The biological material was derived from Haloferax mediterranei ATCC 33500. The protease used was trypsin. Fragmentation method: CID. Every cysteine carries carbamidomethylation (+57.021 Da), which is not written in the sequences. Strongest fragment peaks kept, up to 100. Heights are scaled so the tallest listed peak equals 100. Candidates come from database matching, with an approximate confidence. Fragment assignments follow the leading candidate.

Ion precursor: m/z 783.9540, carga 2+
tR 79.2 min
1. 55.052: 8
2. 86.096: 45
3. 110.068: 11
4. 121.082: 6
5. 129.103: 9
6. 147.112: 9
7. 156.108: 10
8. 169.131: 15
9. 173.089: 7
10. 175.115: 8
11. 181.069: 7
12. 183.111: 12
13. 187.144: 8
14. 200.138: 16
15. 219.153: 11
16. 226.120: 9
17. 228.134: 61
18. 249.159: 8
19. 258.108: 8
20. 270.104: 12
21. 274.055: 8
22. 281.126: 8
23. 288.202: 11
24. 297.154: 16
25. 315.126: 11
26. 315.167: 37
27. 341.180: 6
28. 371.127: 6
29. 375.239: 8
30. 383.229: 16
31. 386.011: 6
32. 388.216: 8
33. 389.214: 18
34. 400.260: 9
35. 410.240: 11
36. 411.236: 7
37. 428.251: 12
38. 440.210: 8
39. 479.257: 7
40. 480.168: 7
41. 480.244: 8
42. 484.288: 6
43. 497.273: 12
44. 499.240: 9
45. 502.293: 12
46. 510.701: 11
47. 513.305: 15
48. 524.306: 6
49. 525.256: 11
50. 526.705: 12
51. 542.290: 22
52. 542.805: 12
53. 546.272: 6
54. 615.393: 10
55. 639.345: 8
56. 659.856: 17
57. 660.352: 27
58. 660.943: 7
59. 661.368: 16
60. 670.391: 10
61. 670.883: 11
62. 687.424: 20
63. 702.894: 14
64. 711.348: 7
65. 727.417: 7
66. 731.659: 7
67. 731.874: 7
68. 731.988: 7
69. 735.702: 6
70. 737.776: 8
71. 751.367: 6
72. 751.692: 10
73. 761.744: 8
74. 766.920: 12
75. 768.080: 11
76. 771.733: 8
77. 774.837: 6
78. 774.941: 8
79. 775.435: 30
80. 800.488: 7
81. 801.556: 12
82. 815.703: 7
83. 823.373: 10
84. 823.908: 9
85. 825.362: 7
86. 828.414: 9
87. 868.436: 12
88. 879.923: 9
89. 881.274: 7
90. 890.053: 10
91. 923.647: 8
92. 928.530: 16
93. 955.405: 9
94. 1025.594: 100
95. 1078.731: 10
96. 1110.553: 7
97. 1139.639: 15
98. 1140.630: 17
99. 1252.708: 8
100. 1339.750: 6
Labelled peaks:
* 147.112 = y1
* 389.214 = y4
* 502.293 = y5
* 615.393 = y6
* 400.260 = y8(2+)
* 928.530 = y9
* 1025.594 = y10
* 513.305 = y10(2+)
* 1139.639 = y11
* 1252.708 = y12
* 1339.750 = y13
* 670.391 = y13(2+)
* 727.417 = y14(2+)
* 228.134 = b2
* 315.167 = b3
* 428.251 = b4
* 542.290 = b5
* 639.345 = b6
* 129.103 = y1-H2O
* 661.368 = y13-H2O(2+)
* 297.154 = b3-H2O
* 410.240 = b4-H2O
* 525.256 = b5-NH3
* 751.367 = b7-NH3
* 200.138 = a2
* 774.941 = parent-H2O(2+)
* 775.435 = parent-NH3(2+)
* 524.306 = internal PELAI
* 86.096 = immonium L/I
Best match: LNSLNPELAILGGQK (prob. 99%)
Mods: none; Molecular formula: C69H119N19O22; Precursor error: +10.0 ppm; Explained intensity: 45%; Source protein: Cytochrome B (petD, I3R2S3); Protein positions: 130-144; Organism: Haloferax mediterranei; Order not shown by the fragments: L8-A9, G12-Q14